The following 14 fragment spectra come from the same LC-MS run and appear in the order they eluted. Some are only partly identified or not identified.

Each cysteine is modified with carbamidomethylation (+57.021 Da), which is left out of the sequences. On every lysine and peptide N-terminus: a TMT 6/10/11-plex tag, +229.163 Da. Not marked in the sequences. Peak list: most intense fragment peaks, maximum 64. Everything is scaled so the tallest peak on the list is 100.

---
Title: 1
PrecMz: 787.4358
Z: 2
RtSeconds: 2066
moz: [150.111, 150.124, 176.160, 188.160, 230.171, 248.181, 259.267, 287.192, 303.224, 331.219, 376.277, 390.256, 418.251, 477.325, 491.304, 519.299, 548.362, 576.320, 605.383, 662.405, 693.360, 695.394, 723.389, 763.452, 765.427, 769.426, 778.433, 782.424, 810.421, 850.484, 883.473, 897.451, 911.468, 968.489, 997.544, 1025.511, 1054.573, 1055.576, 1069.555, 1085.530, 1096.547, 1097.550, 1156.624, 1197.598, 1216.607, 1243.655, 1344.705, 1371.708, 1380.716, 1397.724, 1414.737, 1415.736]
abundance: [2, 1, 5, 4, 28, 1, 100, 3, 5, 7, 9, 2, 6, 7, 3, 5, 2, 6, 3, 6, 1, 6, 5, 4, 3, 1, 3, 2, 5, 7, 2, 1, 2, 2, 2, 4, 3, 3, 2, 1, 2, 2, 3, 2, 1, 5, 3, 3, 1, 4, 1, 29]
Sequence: TSTGFSTGGATK via the M+1 peak 0.99
Calculated monoisotopic mass: 1571.8561 Da; Cleavages seen: 11 of 11; Protein: Deoxyribose-phosphate aldolase (deoC, P39121); Measured neutral mass: 1572.857 Da (M+1 peak); Residues the ladder does not order: none
Fragment ions: intact tag (230.171), a1 (303.224), b1 (331.219), y1 (376.277), a2 (390.256), b2 (418.251), y2 (477.325), a3 (491.304), b3 (519.299), y3 (548.362), b4 (576.320), y4 (605.383), y5 (662.405), a5 (695.394), b5 (723.389), y6 (763.452), a6 (782.424), b6 (810.421), y7 (850.484), a7 (883.473), b7 (911.468), b8 (968.489), y8 (997.544), b9 (1025.511), y9 (1054.573), y9 13C (1055.576), b10 (1096.547), b10 13C (1097.550), b11 (1197.598)

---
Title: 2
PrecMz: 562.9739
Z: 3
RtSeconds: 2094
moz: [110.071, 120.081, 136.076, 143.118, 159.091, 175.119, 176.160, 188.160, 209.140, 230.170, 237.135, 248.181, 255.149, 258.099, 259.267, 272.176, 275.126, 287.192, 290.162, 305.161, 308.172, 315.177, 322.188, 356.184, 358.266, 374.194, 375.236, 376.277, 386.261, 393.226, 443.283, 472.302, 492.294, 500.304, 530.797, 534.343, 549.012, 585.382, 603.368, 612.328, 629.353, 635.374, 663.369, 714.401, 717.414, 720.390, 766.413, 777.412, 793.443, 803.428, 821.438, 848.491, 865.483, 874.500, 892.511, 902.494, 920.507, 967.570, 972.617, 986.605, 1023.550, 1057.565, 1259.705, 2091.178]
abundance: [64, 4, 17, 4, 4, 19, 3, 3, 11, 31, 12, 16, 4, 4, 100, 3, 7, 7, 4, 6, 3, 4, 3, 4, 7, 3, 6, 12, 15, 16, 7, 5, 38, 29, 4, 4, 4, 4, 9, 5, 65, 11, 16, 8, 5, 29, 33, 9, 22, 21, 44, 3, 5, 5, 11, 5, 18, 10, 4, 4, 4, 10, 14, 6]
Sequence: GVGGYGTVHHVAFR via the M+1 peak 0.99
Calculated monoisotopic mass: 1684.9001 Da; Cleavages seen: 13 of 13; Protein: Putative ring-cleaving dioxygenase MhqE (mhqE, O34543); Measured neutral mass: 1685.900 Da (M+1 peak); Residues the ladder does not order: none
Fragment ions: imm(H) (110.071), imm(F) (120.081), imm(Y) (136.076), y1 (175.119), int. VH-CO (209.140), intact tag (230.170), int. VH (237.135), int. HH (275.126), b1 (287.192), y2-NH3 (305.161), int. HVA (308.172), y5(2+) (315.177), y2 (322.188), a2 (358.266), int. VHH (374.194), b2 (386.261), y3 (393.226), b3 (443.283), y4 (492.294), b4 (500.304), y5-NH3 (612.328), y5 (629.353), a5 (635.374), b5 (663.369), b6 (720.390), y6 (766.413), a7 (793.443), b7-H2O (803.428), b7 (821.438), y7 (865.483), a8 (892.511), b8-H2O (902.494), b8 (920.507), y9 (1023.550), b9 (1057.565)

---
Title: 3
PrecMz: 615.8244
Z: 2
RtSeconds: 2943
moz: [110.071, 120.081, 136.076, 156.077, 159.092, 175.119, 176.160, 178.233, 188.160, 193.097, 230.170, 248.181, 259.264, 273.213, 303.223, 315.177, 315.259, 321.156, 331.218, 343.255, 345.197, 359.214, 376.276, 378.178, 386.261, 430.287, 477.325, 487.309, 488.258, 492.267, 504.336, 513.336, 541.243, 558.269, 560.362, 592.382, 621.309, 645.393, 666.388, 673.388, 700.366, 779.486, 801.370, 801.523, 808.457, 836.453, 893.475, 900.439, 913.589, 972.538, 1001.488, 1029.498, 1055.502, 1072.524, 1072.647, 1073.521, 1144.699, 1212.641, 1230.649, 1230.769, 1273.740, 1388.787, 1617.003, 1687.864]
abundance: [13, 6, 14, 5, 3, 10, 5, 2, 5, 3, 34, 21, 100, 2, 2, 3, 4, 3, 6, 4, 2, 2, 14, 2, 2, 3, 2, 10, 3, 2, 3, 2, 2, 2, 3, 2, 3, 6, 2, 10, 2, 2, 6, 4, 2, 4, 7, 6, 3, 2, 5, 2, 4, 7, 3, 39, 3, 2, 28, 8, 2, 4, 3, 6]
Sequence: TVGWYGYR 0.99
Calculated monoisotopic mass: 1229.6396 Da; Precursor mass error: -4.3 ppm; Cleavages seen: 7 of 7; Protein: Extracellular metalloprotease (mpr, P39790); Measured neutral mass: 1229.634 Da; Termini: one end was not made by the enzyme; Residues the ladder does not order: none
Fragment ions: imm(Y) (136.076), imm(W) (159.092), y1 (175.119), intact tag (230.170), a1 (303.223), y2-NH3 (321.156), b1 (331.218), y3-NH3 (378.178), b2 (430.287), b3 (487.309), y4-NH3 (541.243), y4 (558.269), a4 (645.393), b4 (673.388), y6 (801.370), a5 (808.457), b5 (836.453), b6 (893.475), y7 (900.439), prec (1230.649)

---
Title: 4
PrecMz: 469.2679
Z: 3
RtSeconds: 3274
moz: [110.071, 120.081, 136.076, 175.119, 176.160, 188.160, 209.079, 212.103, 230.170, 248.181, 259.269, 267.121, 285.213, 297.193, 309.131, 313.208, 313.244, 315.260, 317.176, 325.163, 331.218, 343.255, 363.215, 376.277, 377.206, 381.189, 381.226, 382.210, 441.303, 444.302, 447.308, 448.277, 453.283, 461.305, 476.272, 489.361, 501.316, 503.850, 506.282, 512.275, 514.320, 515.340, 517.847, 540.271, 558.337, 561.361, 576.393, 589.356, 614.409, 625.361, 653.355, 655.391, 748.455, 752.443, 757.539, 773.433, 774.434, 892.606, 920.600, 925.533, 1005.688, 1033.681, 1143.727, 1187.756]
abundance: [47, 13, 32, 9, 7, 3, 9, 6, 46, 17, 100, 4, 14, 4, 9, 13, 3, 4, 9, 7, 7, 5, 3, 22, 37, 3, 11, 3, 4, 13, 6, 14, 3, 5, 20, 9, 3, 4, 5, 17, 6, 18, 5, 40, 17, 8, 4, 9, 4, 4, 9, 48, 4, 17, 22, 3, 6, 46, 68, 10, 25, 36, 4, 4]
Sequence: M[Oxidation]YLPPGGLGVR via the M+1 peak 0.99
Calculated monoisotopic mass: 1403.7798 Da; Cleavages seen: 7 of 10; Protein: Biotin carboxylase 1 (accC1, P49787); Measured neutral mass: 1404.782 Da (M+1 peak); Residues the ladder does not order: G7-V10
Fragment ions: imm(Y) (136.076), y1 (175.119), int. PGG (212.103), intact tag (230.170), b1 (377.206), int. PGGLG (382.210), b2-CH4SO (476.272), y5 (501.316), y10-NH3(2+) (506.282), a2 (512.275), b2 (540.271), y6 (558.337), b3-CH4SO (589.356), a3 (625.361), b3 (653.355), y7 (655.391), y8 (752.443)

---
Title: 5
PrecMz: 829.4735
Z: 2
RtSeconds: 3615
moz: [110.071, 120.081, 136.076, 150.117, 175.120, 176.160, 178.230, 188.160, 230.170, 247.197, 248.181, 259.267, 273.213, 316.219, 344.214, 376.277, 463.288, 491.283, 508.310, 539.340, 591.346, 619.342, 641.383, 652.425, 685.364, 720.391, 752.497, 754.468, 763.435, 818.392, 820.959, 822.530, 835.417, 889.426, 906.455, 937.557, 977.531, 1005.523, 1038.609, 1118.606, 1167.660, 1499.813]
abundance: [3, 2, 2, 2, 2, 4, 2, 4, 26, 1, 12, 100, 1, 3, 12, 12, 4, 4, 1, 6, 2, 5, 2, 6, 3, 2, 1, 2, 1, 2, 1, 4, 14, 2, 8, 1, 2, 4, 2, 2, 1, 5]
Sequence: NFQTDAVLYK via the M+1 peak 0.99
Calculated monoisotopic mass: 1655.9289 Da; Cleavages seen: 9 of 9; Protein: Cytochrome c biogenesis protein ResB (resB, P35161); Measured neutral mass: 1656.932 Da (M+1 peak); Residues the ladder does not order: none
Fragment ions: imm(F) (120.081), imm(Y) (136.076), intact tag (230.170), a1 (316.219), b1 (344.214), y1 (376.277), a2 (463.288), b2 (491.283), y2 (539.340), a3 (591.346), b3 (619.342), y3 (652.425), b4 (720.391), b5-NH3 (818.392), y5 (822.530), b5 (835.417), b6-NH3 (889.426), b6 (906.455), y6 (937.557), a7 (977.531), b7 (1005.523), y7 (1038.609), b8 (1118.606)

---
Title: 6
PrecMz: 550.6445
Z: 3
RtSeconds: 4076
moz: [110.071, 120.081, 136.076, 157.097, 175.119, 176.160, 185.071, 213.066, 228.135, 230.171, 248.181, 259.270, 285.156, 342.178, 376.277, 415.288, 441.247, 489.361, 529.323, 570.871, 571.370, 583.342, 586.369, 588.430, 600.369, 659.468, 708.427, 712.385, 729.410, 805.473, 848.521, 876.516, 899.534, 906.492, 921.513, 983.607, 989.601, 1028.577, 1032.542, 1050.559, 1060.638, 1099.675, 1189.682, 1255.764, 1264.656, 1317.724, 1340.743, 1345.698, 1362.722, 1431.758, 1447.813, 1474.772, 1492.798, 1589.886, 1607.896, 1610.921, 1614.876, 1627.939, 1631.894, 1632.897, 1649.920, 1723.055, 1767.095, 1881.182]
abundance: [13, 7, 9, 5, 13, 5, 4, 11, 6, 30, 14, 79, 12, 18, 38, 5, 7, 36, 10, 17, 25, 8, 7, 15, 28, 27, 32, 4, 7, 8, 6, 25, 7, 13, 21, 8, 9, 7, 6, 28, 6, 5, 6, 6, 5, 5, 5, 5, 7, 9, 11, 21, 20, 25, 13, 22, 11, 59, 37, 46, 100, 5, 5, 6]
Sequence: RVDELAEALNLR with a sodium ion in place of a proton (+21.982 Da) (unlocalised) 0.40 / none of these 0.60
Measured neutral mass: 1648.912 Da
Fragment ions: y1 (175.119), intact tag (230.171), b3-NH3 (583.342), y5 (586.369), b3 (600.369), b4-NH3 (712.385), b4 (729.410), y8 (921.513), y9-H2O (1032.542), y9 (1050.559), y11 (1264.656), b10-NH3 (1345.698), b10 (1362.722), prec (1649.920)

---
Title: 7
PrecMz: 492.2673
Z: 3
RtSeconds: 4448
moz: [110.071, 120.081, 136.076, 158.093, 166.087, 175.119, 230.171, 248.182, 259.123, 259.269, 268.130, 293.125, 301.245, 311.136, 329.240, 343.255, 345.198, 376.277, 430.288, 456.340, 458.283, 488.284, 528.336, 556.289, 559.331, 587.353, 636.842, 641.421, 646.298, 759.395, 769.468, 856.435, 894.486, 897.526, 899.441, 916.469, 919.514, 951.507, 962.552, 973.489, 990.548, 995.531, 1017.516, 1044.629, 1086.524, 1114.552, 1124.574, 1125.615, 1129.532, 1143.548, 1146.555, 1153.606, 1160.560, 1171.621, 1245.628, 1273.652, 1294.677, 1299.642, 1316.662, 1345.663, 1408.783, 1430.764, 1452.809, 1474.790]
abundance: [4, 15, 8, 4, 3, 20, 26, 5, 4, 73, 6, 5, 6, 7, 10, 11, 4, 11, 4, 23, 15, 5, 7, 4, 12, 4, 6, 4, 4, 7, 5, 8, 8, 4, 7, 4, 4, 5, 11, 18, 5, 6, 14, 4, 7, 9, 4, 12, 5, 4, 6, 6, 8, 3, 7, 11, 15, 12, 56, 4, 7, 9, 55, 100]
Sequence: no reliable match
Measured neutral mass: 1473.780 Da

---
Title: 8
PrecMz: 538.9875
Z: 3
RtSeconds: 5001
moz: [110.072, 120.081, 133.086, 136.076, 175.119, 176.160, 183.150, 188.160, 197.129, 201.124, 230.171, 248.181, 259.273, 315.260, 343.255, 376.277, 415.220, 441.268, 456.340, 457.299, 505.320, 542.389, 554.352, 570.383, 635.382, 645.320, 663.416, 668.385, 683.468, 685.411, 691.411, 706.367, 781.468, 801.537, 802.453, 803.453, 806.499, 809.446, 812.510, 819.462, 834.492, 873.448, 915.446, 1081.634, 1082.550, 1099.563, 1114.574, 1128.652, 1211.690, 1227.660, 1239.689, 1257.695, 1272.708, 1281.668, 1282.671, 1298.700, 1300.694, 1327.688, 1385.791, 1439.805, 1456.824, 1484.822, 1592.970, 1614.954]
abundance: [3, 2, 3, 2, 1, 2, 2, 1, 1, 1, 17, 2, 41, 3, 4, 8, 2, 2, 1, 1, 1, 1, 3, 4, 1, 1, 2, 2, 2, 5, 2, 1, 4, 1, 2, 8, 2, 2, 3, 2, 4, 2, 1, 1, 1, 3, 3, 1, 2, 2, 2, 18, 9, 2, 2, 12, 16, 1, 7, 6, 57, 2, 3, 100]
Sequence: LGGIIEIYEK plus a sodium ion in place of a proton (+21.982 Da), site not determined 0.40 / none of these 0.60
Measured neutral mass: 1613.941 Da
Fragment ions: imm(Y) (136.076), intact tag (230.171), a1 (315.260), b1 (343.255), y1 (376.277), b3 (457.299), y2 (505.320), a4 (542.389), b4 (570.383), y3 (668.385), b5 (683.468), y4 (781.468), a6 (806.499), b6 (834.492), a9 (1211.690), b9 (1239.689), y9 (1272.708), prec (1614.954)

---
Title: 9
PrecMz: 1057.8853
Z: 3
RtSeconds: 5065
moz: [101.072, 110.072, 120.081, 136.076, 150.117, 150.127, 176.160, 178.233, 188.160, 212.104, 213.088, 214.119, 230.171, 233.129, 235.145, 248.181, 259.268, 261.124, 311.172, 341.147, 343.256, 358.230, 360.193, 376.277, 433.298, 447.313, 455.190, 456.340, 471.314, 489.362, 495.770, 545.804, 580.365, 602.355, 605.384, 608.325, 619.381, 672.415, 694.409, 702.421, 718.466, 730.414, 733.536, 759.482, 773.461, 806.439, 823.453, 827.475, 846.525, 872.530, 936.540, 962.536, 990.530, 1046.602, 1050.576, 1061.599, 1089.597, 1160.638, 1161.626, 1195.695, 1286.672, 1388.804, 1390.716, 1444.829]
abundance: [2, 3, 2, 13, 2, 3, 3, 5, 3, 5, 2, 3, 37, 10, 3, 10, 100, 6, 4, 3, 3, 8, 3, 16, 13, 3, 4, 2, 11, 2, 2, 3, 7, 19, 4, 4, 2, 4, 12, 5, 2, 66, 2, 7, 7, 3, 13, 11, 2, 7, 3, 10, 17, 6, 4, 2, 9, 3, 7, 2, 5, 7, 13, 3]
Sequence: QLMQPYVAGSYVNVPDQNIENFGK via the M+2 peak 0.90 / QLMQPYVAGSYVN[Deamidated]VPDQNIENFGK via the M+1 peak 0.10
The 1 Da shift has two readings: isotope or deamidation.
Calculated monoisotopic mass: 3168.6320 Da; Cleavages seen: 16 of 23; Protein: Uncharacterized FAD-linked oxidoreductase YvdP (yvdP, O06997); Measured neutral mass: 3170.634 Da (M+2 peak); Residues the ladder does not order: G9-V14, P15-Q17
Fragment ions for the first candidate: imm(Q) (101.072), imm(F) (120.081), imm(Y) (136.076), int. PD (213.088), int. VN (214.119), intact tag (230.171), int. PY-CO (233.129), int. PY (261.124), int. NVP (311.172), int. PDQ (341.147), b1 (358.230), int. PYV (360.193), y1 (376.277), y2 (433.298), int. PDQN (455.190), b2 (471.314), y3 (580.365), b3 (602.355), y4 (694.409), a4 (702.421), b4 (730.414), y5 (823.453), b5 (827.475), y6 (936.540), a6 (962.536), b6 (990.530), y7 (1050.576), a7 (1061.599), b7 (1089.597), b8 (1160.638), b10-H2O (1286.672), y10 (1390.716)

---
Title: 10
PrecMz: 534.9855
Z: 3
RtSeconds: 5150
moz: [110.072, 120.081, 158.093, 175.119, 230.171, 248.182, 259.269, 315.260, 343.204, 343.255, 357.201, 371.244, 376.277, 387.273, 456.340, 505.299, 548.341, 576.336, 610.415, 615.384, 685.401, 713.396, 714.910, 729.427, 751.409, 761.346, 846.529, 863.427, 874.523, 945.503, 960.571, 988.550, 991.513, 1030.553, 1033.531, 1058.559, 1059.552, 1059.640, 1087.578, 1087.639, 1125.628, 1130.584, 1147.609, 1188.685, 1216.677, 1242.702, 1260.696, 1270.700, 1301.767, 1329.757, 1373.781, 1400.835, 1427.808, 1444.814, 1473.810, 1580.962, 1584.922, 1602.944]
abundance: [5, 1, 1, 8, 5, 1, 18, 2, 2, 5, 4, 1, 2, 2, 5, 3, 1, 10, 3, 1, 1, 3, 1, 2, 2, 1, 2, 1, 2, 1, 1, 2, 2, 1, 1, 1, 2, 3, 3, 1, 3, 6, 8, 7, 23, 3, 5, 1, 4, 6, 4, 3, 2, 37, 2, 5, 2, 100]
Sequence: LIPGLENVEIVR and a sodium ion in place of a proton (+21.982 Da), position not fixed by the fragments 0.90
Protein: Methylenetetrahydrofolate--tRNA-(uracil-5-)-methyltransferase TrmFO (trmFO, P39815); Measured neutral mass: 1601.935 Da
Fragment ions: y1-NH3 (158.093), y1 (175.119), intact tag (230.171), a1 (315.260), b1 (343.255), y3 (387.273), b2 (456.340), b4 (610.415), y5 (615.384), y6 (729.427), a6 (846.529), y7-NH3 (863.427), b6 (874.523), y9-NH3 (1033.531), a8 (1059.640), b8 (1087.639), y10-NH3 (1130.584), y10 (1147.609), a9 (1188.685), b9 (1216.677), y11 (1260.696), a10 (1301.767), b10 (1329.757), prec (1602.944)

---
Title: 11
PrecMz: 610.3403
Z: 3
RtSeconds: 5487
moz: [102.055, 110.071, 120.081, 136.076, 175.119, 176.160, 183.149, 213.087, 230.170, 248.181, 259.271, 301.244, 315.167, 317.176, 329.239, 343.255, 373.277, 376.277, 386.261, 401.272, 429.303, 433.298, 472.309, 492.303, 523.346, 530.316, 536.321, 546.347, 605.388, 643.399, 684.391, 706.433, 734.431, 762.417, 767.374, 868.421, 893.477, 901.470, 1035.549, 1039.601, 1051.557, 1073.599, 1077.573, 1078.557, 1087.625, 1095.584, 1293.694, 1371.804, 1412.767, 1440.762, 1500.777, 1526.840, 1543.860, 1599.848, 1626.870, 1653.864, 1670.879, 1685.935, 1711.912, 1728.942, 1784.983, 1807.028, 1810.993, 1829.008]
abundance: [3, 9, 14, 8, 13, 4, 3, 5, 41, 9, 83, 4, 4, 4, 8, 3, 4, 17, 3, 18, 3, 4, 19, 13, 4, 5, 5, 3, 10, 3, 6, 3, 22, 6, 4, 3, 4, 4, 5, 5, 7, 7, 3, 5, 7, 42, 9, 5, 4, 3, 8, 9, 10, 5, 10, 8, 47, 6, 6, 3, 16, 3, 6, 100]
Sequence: VYIEPLTPEFLTR with a sodium ion in place of a proton (+21.982 Da) (unlocalised) 0.90
Protein: Carbamoyl phosphate synthase pyrimidine-specific large chain (pyrAB, P25994); Measured neutral mass: 1827.999 Da
Fragment ions: imm(E) (102.055), imm(F) (120.081), imm(Y) (136.076), y1 (175.119), intact tag (230.170), a1 (301.244), b1 (329.239), b2 (492.303), y4 (536.321), b3 (605.388), a4 (706.433), b4 (734.431), y6-NH3 (767.374), y7-NH3 (868.421), y9-H2O (1077.573), y9-NH3 (1078.557), y9 (1095.584), b9 (1293.694), a10 (1412.767), b10 (1440.762), y12 (1500.777), prec (1829.008)

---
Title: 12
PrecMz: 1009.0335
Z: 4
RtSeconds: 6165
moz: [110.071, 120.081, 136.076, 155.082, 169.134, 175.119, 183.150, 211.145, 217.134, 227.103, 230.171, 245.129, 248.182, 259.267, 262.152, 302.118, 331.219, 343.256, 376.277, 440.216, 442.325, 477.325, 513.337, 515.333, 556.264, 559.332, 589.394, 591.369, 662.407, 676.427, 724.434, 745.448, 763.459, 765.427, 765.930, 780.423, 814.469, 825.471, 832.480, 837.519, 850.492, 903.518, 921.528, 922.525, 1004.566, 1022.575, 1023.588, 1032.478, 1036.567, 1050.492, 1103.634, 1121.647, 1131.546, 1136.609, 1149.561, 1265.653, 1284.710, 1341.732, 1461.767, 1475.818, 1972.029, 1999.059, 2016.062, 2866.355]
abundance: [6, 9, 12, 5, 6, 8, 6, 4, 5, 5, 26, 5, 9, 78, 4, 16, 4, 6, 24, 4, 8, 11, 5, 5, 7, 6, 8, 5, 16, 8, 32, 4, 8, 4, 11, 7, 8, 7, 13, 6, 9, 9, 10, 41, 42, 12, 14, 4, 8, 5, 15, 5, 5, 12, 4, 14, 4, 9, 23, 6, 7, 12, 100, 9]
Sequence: IVFSSSATVYGVPETSPITEDFPLGATNPYGQTK via the M+1 peak 0.99
Calculated monoisotopic mass: 4031.0821 Da; Cleavages seen: 18 of 33; Protein: UDP-glucose 4-epimerase (galE, P55180); Measured neutral mass: 4032.105 Da (M+1 peak); Residues the ladder does not order: V12-F22, P23-T27, G31-Q32
Fragment ions: imm(F) (120.081), imm(Y) (136.076), intact tag (230.171), b1 (343.256), y1 (376.277), b2 (442.325), y2 (477.325), int. PITED (556.264), b3 (589.394), y4 (662.407), b4 (676.427), b5-H2O (745.448), b5 (763.459), y5 (825.471), b6-H2O (832.480), b6 (850.492), b7-H2O (903.518), b7 (921.528), y6 (922.525), b8-H2O (1004.566), b8 (1022.575), b8 13C (1023.588), y7 (1036.567), b9-H2O (1103.634), b9 (1121.647), b10 (1284.710), b11 (1341.732), y12 (1475.818)

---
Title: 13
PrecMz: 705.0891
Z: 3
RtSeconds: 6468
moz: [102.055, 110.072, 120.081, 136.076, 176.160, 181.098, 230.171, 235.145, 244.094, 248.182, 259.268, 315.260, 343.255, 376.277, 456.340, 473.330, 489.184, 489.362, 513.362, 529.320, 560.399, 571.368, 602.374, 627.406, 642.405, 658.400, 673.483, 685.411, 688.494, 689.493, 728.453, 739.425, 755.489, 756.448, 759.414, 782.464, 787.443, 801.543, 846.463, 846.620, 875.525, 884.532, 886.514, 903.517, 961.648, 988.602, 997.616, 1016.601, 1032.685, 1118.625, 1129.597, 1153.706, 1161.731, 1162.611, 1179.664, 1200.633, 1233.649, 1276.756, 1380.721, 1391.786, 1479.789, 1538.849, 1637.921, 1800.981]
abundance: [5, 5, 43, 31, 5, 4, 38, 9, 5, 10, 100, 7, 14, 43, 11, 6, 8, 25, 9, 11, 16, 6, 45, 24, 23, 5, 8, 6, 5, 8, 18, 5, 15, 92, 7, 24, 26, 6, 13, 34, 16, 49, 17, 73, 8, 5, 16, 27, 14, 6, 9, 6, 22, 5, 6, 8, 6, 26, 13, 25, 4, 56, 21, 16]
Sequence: AVELLELVGIPM[Oxidation]PEK via the M+1 peak 0.98
Calculated monoisotopic mass: 2111.2318 Da; Cleavages seen: 9 of 14; Protein: Oligopeptide transport ATP-binding protein OppD (oppD, P24136); Measured neutral mass: 2112.245 Da (M+1 peak); Residues the ladder does not order: A1-E3, V8-G9, P11-M12, P13-E14
Fragment ions: imm(E) (102.055), intact tag (230.171), y1 (376.277), b3 (529.320), y3 (602.374), b4 (642.405), y4-CH4SO (685.411), b5 (755.489), y5-CH4SO (782.464), y5 (846.463), b6 (884.532), b7 (997.616), b9 (1153.706)

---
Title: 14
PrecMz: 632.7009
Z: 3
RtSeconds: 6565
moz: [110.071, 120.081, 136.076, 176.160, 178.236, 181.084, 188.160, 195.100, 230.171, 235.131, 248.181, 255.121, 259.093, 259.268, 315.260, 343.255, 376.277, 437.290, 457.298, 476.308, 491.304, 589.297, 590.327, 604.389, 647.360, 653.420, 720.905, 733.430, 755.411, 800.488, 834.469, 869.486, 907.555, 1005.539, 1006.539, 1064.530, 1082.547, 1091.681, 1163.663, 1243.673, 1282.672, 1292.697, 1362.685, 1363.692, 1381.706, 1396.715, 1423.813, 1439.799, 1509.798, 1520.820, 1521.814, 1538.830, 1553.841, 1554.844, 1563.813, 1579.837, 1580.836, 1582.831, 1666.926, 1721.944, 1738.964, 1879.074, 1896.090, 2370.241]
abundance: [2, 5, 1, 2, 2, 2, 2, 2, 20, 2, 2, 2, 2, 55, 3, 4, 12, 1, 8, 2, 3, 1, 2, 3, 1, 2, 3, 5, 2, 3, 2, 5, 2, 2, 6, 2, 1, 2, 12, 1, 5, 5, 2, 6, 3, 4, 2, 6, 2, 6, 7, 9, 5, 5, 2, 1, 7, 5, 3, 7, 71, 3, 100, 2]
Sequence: LNPVFLLDEIDK and a sodium ion in place of a proton (+21.982 Da), position not fixed by the fragments 0.90
Protein: Lon protease 1 (lon1, P37945); Measured neutral mass: 1895.081 Da
Fragment ions: imm(F) (120.081), intact tag (230.171), a1 (315.260), b1 (343.255), y1 (376.277), b2 (457.298), y2 (491.304), y3 (604.389), b4 (653.420), y4 (733.430), b5 (800.488), b8 (1163.663), y8 (1243.673), b9 (1292.697), y10 (1439.799), b11 (1520.820), b11 13C (1521.814), y11 (1553.841), y11 13C (1554.844), prec (1896.090)

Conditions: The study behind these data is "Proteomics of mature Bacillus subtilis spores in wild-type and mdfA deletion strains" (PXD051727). The sample under study is from Bacillus subtilis PY79. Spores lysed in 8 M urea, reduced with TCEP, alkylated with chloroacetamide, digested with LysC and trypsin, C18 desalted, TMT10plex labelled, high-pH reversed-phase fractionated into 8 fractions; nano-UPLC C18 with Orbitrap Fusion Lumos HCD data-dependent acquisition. The proteins had been digested by trypsin.